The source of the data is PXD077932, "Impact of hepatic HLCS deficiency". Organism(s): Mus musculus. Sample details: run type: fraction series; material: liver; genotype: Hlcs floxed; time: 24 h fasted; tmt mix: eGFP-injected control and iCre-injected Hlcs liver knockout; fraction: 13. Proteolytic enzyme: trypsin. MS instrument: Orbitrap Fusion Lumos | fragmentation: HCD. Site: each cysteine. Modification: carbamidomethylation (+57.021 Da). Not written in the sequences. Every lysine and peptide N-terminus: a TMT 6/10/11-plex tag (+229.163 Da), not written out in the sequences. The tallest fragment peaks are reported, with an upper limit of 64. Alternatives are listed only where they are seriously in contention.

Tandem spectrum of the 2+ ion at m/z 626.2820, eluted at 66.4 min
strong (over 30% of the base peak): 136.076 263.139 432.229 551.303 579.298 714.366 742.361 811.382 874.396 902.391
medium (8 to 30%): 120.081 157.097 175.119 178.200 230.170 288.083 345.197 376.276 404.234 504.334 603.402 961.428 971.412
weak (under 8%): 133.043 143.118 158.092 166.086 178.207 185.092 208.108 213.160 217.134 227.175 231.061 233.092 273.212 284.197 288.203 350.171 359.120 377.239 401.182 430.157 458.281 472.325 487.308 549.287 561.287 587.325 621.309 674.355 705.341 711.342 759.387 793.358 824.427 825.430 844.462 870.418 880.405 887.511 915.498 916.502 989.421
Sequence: DSFYCSPF [99%]
Mods: only the fixed ones
Calculated monoisotopic mass: 1250.5481 Da
Bonds covered: 7 of 7
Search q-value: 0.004
Termini: one end was not made by the enzyme
Stretches of unproven order: none
Interpreted peaks:
263.14,y2
579.30,b3
742.36,b4
874.40,a5
551.30,a3
432.23,b2
714.37,a4
136.08,Y immonium
902.39,b5
230.17,whole tag
961.43,a6
345.20,b1
120.08,F immonium
404.23,a2
157.10,SP-CO internal
971.41,b6-H2O
133.04,C(cam) immonium
561.29,b3-H2O
989.42,b6
185.09,SP internal
350.17,y3
166.09,y1